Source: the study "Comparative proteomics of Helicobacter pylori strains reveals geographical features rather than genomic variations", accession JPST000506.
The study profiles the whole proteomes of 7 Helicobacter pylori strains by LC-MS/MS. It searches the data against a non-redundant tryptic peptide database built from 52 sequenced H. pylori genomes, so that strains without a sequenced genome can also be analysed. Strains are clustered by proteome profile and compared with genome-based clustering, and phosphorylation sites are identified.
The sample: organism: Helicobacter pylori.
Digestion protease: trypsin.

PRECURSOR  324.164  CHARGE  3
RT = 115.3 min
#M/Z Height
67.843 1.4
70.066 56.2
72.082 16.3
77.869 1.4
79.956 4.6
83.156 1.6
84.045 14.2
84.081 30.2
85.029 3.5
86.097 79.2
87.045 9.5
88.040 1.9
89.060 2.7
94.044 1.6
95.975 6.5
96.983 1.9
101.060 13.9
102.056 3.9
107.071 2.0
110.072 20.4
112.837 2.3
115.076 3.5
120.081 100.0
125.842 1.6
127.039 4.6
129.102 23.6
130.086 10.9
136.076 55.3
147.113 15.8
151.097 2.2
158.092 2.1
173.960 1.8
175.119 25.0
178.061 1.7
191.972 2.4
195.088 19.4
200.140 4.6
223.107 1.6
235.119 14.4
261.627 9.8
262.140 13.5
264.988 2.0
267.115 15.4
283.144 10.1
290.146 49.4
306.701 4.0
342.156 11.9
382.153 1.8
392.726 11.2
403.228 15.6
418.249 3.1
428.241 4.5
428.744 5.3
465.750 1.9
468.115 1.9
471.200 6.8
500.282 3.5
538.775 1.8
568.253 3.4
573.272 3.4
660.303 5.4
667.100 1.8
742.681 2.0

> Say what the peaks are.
[(175.119, "y1"), (290.146, "y2"), (403.228, "y3"), (500.282, "y4"), (195.088, "b2"), (342.156, "b3"), (471.200, "b4"), (568.253, "b5"), (158.092, "y1-NH3"), (70.066, "imm. P"), (84.045, "imm. E-H2O"), (86.097, "imm. L/I"), (88.040, "imm. D"), (102.056, "imm. E"), (110.072, "imm. H"), (120.081, "imm. F")]

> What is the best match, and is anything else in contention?
1. GHFEPIDR	99%

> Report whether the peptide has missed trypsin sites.
Missed sites: 0.

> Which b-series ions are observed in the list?
b2, b3, b4 and b5.

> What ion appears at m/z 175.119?
The ion y1 gives the peak at m/z 175.119; it corresponds to the last residue (R), charge 1+.